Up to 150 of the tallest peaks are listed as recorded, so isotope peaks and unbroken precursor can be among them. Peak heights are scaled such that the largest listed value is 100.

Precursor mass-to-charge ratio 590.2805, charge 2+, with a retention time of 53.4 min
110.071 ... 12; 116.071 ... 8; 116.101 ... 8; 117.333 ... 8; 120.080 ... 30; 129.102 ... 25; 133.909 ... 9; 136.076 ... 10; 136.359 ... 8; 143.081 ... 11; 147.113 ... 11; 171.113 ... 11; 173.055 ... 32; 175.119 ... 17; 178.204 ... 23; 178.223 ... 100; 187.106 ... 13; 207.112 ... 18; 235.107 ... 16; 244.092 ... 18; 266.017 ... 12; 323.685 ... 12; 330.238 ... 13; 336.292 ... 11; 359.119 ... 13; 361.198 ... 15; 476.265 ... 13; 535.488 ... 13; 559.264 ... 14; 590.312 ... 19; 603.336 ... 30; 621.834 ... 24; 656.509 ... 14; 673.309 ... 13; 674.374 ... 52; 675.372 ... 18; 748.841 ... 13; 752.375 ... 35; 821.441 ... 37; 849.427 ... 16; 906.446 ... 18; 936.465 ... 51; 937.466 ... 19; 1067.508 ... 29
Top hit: DGADFAK(gg)WR (0.99)
Mods: a diglycine remnant of ubiquitin on K7
Calculated monoisotopic mass: 1178.5469 Da
Precursor mass error: -0.4 ppm
Explained intensity: 37%
Bonds covered: 7 of 8
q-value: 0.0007
Measured neutral mass: 1178.546 Da
Residues whose order the peaks leave open: D1-G2
Ion assignments: 175.119 -> y1, 361.198 -> y2, 603.336 -> y3, 674.374 -> y4, 821.441 -> y5, 936.465 -> y6, 173.055 -> b2, 244.092 -> b3, 359.119 -> b4, 120.080 -> imm. F, 675.372 -> y4 13C, 937.466 -> y6 13C

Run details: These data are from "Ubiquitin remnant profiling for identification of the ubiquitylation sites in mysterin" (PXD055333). The biological source of the sample is Homo sapiens. The sample: strain: HEK293T; material: cells; genotype: mysterin RZ finger mutant (H4509A) overexpression; extract: K-ε-GG ubiquitin remnant peptide enrichment. Protease: trypsin. Fragmentation was carried out by HCD, with Orbitrap Fusion Lumos as the instrument.